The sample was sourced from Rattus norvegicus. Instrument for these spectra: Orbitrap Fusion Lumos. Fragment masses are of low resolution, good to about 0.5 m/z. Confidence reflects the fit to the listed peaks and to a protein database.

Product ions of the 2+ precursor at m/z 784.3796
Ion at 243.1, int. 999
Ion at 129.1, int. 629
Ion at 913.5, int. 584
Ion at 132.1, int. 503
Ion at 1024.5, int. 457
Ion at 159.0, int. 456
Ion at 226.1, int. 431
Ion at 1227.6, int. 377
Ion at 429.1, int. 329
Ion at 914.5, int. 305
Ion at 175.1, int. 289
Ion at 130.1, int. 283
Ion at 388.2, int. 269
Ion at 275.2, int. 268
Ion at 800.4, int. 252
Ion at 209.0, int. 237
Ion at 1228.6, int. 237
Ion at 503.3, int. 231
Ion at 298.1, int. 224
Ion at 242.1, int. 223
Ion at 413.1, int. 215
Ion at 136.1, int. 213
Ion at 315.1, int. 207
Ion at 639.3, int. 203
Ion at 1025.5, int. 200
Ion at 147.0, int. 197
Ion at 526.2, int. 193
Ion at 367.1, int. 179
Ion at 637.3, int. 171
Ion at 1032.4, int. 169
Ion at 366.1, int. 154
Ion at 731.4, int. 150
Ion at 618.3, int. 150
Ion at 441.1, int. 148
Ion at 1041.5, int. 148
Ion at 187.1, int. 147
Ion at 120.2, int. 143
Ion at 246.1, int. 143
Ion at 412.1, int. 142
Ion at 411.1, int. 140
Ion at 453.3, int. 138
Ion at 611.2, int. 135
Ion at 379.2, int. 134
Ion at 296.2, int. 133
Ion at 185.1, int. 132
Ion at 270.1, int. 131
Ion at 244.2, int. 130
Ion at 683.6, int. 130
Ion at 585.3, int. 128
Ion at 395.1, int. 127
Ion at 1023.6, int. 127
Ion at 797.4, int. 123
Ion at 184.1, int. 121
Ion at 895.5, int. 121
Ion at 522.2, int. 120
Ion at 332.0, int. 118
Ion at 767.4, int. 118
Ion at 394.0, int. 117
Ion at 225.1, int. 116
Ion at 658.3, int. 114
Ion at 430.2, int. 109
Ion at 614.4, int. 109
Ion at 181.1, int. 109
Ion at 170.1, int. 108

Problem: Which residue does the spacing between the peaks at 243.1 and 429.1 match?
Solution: The difference is 186.0, which corresponds to tryptophan (W), residue mass 186.1.

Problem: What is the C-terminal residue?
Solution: Lysine [K].

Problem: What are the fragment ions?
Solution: 147.0 -> y1; 275.2 -> y2; 388.2 -> y3; 503.3 -> y4; 618.3 -> y5; 731.4 -> y6; 243.1 -> b2; 429.1 -> b3; 129.1 -> y1-H2O; 800.4 -> y7-H3PO4; 913.5 -> y8-H3PO4; 1041.5 -> y9-H3PO4; 1227.6 -> y10-H3PO4; 614.4 -> y10-H3PO4 2+; 225.1 -> b2-H2O; 226.1 -> b2-NH3; 411.1 -> b3-H2O; 412.1 -> b3-NH3; 159.0 -> imm W; 430.2 -> b3 isotope; 914.5 -> y8-H3PO4 isotope; 1228.6 -> y10-H3PO4 isotope

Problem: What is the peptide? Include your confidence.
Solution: NQWQLS[+79.9663]LDDLKK
Posterior probability: 0.99